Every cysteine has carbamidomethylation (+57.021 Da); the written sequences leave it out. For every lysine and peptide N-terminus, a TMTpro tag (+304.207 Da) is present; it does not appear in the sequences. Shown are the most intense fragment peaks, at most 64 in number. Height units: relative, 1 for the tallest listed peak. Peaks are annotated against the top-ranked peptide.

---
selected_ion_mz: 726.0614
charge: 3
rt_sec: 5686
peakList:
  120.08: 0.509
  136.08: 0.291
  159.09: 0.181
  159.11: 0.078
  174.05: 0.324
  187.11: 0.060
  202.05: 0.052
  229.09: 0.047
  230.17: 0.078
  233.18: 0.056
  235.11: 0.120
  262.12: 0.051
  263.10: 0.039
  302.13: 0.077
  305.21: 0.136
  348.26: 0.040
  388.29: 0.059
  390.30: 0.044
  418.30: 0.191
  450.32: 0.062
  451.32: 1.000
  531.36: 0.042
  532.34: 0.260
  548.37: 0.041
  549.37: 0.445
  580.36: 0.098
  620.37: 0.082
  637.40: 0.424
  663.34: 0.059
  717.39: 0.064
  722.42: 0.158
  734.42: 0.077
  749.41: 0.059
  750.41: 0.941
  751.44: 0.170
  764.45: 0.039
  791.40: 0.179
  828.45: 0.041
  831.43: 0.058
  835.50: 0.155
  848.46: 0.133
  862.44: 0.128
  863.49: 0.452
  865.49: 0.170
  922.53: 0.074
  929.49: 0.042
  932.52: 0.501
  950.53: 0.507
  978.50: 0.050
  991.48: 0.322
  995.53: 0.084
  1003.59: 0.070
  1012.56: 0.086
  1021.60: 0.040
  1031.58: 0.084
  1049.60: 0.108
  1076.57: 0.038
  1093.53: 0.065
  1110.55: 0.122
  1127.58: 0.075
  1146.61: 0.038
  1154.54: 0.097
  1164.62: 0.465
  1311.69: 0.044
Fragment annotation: 451.32 is y1 +K | 637.40 is y2 +W | 751.44 is y3 +N | 865.49 is y4 +N | 1012.56 is y5 +F | 1127.58 is y6 +D | 418.30 is b1 +L | 532.34 is b2 +N | 750.41 is b3 +W[+31.9898] | 863.49 is b4 +L | 950.53 is b5 +S | 1049.60 is b6 +V | 1164.62 is b7 +D | 1311.69 is b8 +F | 620.37 is y2-NH3 | 734.42 is y3-NH3 | 848.46 is y4-NH3 | 995.53 is y5-NH3 | 1110.55 is y6-NH3 | 932.52 is b5-H2O | 1031.58 is b6-H2O | 1146.61 is b7-H2O | 390.30 is a1 | 722.42 is a3 | 835.50 is a4 | 922.53 is a5 | 1021.60 is a6 | 159.11 is internal SV-CO | 187.11 is internal SV | 229.09 is internal NN | 235.11 is internal DF-CO | 262.12 is internal FN | 263.10 is internal DF | 302.13 is internal SVD | 120.08 is immonium F | 159.09 is immonium W | 305.21 is tag ion
Peptide call: LNW[+31.9898]LSVDFNNWK
Assignment confidence: 0.90
Other possibilities: none in contention
Modifications: dioxidation on W3 | Error: +0.6 ppm | Matched intensity: 73% | Backbone bonds with an ion: 11 of 11 | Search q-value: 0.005 | Neutral mass: 2175.162 Da

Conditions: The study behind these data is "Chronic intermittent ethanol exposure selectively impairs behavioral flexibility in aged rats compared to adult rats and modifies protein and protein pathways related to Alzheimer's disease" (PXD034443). Biological source: Rattus norvegicus. Proteolysis was carried out with trypsin. Measured on Q Exactive HF.